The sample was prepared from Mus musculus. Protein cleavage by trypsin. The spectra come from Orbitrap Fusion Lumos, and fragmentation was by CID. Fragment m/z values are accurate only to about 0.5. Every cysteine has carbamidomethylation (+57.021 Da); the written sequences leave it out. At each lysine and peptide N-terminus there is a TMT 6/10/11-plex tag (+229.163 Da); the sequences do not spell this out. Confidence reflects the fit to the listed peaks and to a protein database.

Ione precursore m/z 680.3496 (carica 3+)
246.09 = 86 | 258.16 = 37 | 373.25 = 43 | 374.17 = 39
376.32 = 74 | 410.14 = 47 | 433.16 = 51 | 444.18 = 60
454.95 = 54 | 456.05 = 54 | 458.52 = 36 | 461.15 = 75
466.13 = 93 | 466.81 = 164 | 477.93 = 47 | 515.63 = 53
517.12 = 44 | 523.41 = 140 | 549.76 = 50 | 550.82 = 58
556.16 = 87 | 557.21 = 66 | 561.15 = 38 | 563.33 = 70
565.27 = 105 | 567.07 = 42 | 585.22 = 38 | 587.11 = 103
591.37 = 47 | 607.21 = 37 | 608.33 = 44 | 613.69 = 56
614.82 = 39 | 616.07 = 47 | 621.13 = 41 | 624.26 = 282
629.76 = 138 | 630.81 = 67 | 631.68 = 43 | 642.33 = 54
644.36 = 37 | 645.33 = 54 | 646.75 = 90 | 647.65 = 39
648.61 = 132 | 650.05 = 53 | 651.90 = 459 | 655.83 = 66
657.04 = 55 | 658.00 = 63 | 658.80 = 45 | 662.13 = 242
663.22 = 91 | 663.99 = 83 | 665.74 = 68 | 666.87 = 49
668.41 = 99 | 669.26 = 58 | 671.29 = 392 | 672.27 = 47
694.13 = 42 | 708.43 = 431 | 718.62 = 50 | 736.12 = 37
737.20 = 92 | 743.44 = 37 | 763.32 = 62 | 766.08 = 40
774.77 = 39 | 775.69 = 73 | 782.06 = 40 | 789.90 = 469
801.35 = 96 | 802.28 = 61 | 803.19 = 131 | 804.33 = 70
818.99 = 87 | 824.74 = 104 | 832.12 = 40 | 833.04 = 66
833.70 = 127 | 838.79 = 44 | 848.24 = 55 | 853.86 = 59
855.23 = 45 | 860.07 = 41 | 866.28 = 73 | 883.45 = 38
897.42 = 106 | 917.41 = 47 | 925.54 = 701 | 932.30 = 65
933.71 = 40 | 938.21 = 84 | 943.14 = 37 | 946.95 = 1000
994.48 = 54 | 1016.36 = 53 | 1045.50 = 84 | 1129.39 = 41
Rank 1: NM(ox)AEQIIQEIYSQVQ
Conf.: 90%
Modifications: oxidation on M2
Molecular formula: C85[13C]4H144N21[15N]O30S
Share of listed intensity explained: 40%
Species: Mus musculus
Neutral mass: 2038.027 Da
Termini: one end was not made by the enzyme
Peak annotations: b14^2 (946.95); b11^2 (789.90); b9^2 (651.90); b10^2 (708.43); y5 (624.26); b6^2 (466.81); b7^2 (523.41); b12^2 (833.70); b13^2 (897.42); b8^2 (587.11); b5-18 (801.35); y6 (737.20); y2 (246.09); b7 (1045.50); y4 (461.15); y7 (866.28); b6 (932.30); y8 (994.48)